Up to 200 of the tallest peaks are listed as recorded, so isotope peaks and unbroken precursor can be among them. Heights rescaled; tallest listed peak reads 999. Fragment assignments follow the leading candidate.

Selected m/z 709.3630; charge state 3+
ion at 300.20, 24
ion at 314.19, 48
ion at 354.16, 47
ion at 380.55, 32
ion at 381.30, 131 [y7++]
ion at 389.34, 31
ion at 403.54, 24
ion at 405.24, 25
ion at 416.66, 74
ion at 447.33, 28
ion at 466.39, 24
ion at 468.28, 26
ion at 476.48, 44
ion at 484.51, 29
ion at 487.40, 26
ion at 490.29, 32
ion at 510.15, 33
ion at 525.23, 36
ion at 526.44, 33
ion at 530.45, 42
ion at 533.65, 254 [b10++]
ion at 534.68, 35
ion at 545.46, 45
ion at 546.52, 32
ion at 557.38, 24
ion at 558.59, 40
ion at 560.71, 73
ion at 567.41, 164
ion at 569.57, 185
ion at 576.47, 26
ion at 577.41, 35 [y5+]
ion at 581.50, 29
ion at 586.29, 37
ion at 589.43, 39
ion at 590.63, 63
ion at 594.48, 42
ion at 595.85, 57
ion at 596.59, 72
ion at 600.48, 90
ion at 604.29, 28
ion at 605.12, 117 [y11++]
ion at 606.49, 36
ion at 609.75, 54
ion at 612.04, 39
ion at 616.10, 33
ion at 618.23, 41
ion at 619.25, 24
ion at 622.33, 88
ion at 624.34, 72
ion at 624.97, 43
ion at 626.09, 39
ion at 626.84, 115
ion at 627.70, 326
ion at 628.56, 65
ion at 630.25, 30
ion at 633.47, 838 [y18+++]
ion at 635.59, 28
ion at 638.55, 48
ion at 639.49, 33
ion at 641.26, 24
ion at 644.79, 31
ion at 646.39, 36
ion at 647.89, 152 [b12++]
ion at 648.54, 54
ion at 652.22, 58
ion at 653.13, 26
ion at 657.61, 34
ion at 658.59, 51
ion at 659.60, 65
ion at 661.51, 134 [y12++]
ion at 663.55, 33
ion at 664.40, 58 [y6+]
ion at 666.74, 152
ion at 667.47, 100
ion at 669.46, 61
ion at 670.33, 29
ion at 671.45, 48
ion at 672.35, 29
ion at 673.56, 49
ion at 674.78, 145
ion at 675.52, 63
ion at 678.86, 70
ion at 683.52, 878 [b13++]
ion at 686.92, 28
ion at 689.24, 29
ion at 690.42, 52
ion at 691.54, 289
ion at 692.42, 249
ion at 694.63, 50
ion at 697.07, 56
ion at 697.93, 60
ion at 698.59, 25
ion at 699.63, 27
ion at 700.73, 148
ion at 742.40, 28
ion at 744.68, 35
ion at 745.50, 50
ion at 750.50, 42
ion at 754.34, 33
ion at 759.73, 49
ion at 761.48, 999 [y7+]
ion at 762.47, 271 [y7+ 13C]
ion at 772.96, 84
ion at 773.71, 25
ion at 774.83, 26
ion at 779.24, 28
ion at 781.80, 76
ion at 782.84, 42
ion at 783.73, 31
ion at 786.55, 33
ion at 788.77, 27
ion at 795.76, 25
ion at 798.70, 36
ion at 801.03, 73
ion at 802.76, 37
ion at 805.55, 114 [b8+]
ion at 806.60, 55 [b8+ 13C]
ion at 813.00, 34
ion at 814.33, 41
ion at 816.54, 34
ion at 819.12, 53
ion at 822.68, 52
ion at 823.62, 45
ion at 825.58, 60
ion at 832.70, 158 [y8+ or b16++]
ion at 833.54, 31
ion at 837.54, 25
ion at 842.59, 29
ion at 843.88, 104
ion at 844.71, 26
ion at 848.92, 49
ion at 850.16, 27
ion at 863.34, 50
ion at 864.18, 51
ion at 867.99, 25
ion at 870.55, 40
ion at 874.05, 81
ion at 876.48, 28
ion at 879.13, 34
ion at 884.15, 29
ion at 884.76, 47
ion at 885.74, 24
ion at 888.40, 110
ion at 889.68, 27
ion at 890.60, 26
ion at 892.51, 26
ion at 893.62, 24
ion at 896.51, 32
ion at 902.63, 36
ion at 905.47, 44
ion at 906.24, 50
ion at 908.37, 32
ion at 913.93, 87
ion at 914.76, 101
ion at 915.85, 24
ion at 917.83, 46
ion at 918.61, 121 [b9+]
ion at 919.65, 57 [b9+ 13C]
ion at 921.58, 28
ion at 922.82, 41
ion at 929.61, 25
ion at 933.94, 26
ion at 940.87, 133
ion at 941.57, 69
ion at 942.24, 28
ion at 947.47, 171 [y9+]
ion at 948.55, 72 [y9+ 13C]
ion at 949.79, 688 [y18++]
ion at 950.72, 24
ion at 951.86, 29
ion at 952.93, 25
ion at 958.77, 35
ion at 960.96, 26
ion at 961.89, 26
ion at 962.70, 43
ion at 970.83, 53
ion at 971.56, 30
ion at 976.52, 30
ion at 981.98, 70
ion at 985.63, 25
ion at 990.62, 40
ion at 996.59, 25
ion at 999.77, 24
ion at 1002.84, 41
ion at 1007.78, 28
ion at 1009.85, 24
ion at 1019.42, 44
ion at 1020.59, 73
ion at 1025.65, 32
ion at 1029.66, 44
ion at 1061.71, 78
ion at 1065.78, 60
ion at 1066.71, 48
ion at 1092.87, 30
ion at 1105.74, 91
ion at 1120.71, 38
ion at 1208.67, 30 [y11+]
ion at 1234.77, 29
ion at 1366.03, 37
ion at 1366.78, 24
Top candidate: DIPGSHVVIFNDAPSDTTIK
Match confidence: 0.99
Mods: none; Monoisotopic mass: 2125.0691 Da; Error: -0.9 ppm; Matched intensity: 37%; Bond coverage: 9 of 19; From protein: Rqc2 homolog RqcH (rqcH, A0A0H3K7Q0); Species: Staphylococcus aureus

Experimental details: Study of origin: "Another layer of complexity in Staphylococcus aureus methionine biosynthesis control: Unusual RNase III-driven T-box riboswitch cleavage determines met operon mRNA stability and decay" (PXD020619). The sample under study is from Staphylococcus aureus subsp. aureus str. Newman. The peptides result from digestion with trypsin. The spectra were recorded with CID fragmentation. The fragment scans are low resolution (about ±0.5 m/z).